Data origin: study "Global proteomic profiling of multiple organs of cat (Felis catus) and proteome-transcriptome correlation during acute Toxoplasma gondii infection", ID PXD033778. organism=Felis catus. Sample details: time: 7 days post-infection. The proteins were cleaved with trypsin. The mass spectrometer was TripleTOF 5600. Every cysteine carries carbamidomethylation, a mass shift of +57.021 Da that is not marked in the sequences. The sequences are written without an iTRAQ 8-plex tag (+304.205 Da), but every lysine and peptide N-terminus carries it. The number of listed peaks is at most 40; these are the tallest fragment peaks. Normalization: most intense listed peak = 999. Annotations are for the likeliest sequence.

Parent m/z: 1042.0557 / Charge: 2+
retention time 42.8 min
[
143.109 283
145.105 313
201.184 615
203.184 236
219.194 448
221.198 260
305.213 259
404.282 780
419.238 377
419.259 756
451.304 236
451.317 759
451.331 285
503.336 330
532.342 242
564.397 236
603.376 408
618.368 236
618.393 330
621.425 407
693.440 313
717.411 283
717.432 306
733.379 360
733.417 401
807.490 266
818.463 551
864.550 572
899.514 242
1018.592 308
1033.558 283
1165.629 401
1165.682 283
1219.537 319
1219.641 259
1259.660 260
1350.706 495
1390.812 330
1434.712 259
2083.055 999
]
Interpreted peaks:
  451.317 y1
  564.397 y2
  621.425 y3
  807.490 y4
  1350.706 y9
  733.379 y10^2+
  404.282 b1
  618.368 b3
  733.417 b4
  1033.558 prec-NH3^2+
  305.213 tag ion
Top candidate: VVDDWANDGWGLK, 99%
Formula: C81[13C]14H143N23[15N]2O27
Calculated mass: 2082.0996 Da
Share of listed intensity explained: 29%
Protein: Calnexin (CANX, A0ABI7ZKC6)
Residues: 447-459
Species: Felis catus
Stretches of unproven order: V2-D3, W5-G9